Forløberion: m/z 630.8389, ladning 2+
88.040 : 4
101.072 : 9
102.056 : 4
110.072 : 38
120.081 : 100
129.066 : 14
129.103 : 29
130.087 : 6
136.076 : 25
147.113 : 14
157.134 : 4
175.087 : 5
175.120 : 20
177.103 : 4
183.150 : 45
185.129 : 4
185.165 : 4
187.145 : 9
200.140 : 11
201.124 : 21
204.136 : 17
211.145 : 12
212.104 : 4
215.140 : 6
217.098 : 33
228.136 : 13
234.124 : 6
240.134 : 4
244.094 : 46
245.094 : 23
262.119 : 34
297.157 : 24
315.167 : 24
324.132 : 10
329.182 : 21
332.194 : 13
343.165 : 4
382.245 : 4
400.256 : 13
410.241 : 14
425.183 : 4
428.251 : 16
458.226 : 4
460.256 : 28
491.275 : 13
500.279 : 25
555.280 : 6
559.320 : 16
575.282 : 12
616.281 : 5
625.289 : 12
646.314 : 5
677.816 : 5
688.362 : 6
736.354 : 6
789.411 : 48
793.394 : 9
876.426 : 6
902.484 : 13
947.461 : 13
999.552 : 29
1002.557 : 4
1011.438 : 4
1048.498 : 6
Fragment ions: F immonium = 120.081, y7 = 789.411, internal EN = 244.094, internal PL-CO = 183.150, b2 = 262.119, y9 = 999.552, y1-H2O = 129.103, y9^2+ = 500.279, y3-NH3 = 315.167, b2-NH3 = 245.094, y2 = 204.136, y4-NH3 = 428.251, y5 = 559.320, y1 = 147.113, y3 = 332.194, internal NI = 228.136, y9-H2O^2+ = 491.275, internal PL = 211.145, internal NI-CO = 200.140, Q immonium = 101.072, internal LT-CO = 187.145, a2 = 234.124, internal PLTEN = 555.280, y1-NH3 = 130.087, y6 = 688.362, internal LT = 215.140, E immonium = 102.056, internal LTEN = 458.226, internal NP = 212.104
Possible identities:
1. FNPLTENIQGK: 0.99
Matched intensity: 60% | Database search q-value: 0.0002 | From protein: Amidophosphoribosyltransferase (purF, Q86A85) | Organism: Dictyostelium discoideum | Residues the ladder does not order: F1-N2, P3-L4, N7-I8

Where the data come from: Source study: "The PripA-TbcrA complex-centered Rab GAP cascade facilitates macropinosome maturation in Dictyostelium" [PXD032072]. This one is from Dictyostelium discoideum. The digestion used trypsin. Fragment spectra were generated by HCD and measured on Q Exactive.